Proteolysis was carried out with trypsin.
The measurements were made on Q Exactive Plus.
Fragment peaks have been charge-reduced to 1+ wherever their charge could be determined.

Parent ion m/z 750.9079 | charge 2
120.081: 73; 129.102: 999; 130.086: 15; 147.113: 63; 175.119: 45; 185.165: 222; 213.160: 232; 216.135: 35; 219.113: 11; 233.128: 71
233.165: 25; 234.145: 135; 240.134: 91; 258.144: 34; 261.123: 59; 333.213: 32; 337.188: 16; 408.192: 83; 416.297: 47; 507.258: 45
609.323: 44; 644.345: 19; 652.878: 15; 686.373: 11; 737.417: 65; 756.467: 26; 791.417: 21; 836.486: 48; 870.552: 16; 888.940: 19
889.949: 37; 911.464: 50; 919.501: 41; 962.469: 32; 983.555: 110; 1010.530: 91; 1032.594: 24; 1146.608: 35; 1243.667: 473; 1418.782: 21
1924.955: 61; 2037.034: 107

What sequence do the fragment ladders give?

A precursor at m/z 750.9079 with charge 2+ means a neutral mass of 1499.801 Da.

y series, C-terminal residue first, counted from water plus a proton (19.018):
y1 147.113: +128.095 = K
y2 234.145: +87.032 = S
y3 333.213: +99.068 = V
y5 609.323: +276.110 = maybe E + F; order not shown
y6 737.417: +128.094 = K
y7 836.486: +99.069 = V
y8 983.555: +147.069 = F
y9 1146.608: +163.053 = Y
y10 1243.667: +97.059 = P
MH+ minus the last y ion: 257.14 = maybe E + K, or R + T; order not shown

From these steps alone: {257.14}PYFVK{276.110}VSK.

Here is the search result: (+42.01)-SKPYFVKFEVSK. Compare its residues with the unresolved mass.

(+42.01)-SK accounts for the 257.14 gap (calc. 257.138).
FE accounts for the 276.110 gap (calc. 276.111).
The whole peptide comes to 1499.802 Da, against 1499.801 measured.

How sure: 0.98
Ion assignments: 120.081: imm. F; 129.102: y1-H2O; 130.086: y1-NH3; 147.113: y1; 216.135: y2-H2O; 234.145: y2; 240.134: b2-H2O; 258.144: b2; 333.213: y3; 337.188: b3-H2O; 408.192: internal PYF; 507.258: internal PYFV; 609.323: y5; 737.417: y6; 836.486: y7; 983.555: y8; 1146.608: y9; 1243.667: y10